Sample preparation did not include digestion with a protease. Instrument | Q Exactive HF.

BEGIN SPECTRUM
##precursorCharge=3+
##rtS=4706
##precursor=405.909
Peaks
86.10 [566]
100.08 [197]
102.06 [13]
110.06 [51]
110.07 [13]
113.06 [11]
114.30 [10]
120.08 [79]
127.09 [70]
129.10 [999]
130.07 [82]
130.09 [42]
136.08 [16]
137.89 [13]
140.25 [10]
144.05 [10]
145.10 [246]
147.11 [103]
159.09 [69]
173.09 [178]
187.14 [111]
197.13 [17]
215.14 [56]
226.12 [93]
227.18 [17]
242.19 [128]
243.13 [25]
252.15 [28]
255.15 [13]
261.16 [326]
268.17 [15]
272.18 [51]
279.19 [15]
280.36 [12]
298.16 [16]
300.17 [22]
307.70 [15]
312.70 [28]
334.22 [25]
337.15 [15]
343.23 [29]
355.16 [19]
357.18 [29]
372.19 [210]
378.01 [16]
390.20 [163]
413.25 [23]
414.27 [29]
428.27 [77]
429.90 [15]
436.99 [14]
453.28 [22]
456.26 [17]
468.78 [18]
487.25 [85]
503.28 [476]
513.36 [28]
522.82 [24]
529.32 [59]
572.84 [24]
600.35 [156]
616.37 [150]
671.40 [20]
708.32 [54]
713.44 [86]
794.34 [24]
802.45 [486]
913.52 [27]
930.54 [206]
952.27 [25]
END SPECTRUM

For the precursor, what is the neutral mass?
The m/z less the proton mass (1.00728), all multiplied by 3, is 1214.705 Da.

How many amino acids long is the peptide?
Residues: 10.

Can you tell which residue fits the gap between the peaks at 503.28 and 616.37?
Observed 113.09, residue mass 113.08, matched to leucine or isoleucine (L/I).

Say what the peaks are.
y1+ = 147.11, y2+ = 261.16, y3+ = 390.20, y4+ = 503.28, y4++ = 252.15, y5+ = 616.37, y6+ = 802.45, y7+ = 930.54, y9++ = 572.84, b2+ = 173.09, b4+ = 414.27, b5+ = 600.35, b6+ = 713.44, y1-H2O+ = 129.10, y1-NH3+ = 130.09, y3-H2O+ = 372.19, y5-NH3++ = 300.17, y7-NH3+ = 913.52, b3-H2O+ = 268.17, a2+ = 145.10, internal TL-CO = 187.14, internal TL-H2O = 197.13, internal TL = 215.14, internal IL = 227.18, internal LK = 242.19, internal LE = 243.13, internal LEN = 357.18, internal WIL = 413.25, internal LKW = 428.27, internal TLKW = 529.32, immonium L/I = 86.10, immonium E = 102.06, immonium W = 159.09

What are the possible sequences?
ATLKWILENK, high, 99%

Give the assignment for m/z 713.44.
The m/z 713.44 peak is b6+, meaning the first 6 residues (ATLKWI), charge 1+.

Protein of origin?
General transcription factor II-I repeat domain-containing protein 2A (GTF2IRD2, Q86UP8), residues 163 to 172; it is shared, with other genes numbering 2.

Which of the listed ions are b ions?
b2, b4, b5 and b6.

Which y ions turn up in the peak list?
y1, y2, y3, y4, y5, y6, y7 and y9.